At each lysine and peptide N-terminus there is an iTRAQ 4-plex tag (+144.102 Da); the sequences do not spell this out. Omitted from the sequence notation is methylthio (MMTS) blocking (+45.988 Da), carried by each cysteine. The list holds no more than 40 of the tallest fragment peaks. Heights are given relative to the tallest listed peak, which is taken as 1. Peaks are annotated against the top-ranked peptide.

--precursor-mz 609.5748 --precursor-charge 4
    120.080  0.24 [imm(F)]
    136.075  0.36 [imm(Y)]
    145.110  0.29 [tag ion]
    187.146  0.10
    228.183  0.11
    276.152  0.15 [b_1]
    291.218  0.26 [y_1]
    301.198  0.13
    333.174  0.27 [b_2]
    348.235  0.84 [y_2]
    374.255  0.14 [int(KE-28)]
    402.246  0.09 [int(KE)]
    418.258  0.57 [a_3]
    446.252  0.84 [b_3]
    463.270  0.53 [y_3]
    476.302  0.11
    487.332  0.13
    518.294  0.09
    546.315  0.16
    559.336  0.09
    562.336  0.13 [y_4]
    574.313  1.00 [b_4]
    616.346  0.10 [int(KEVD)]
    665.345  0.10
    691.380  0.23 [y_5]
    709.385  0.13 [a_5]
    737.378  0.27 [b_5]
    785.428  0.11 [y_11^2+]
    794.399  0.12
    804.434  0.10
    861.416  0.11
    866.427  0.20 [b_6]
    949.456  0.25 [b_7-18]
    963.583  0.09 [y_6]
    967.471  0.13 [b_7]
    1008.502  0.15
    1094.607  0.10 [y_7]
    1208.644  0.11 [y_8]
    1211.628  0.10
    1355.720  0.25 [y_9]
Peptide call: MGIQYETLFNMKEVDGK
Estimated probability: 99%
Modifications: only the fixed ones
Monoisotopic mass: 2434.2602 Da
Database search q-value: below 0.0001
Species: Acidithiobacillus ferrooxidans

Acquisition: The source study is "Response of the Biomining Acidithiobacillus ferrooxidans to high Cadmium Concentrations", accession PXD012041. In terms of species, the sample is from Acidithiobacillus ferrooxidans ATCC 53993. The sample: strain: ATCC 53993; material: cells; itraq mix: control (114), adapted to 100 mM CdSO4 (115), 60 min shock in 75 mM CdSO4 (116). Digestion protease: trypsin. Instrument: TripleTOF 5600.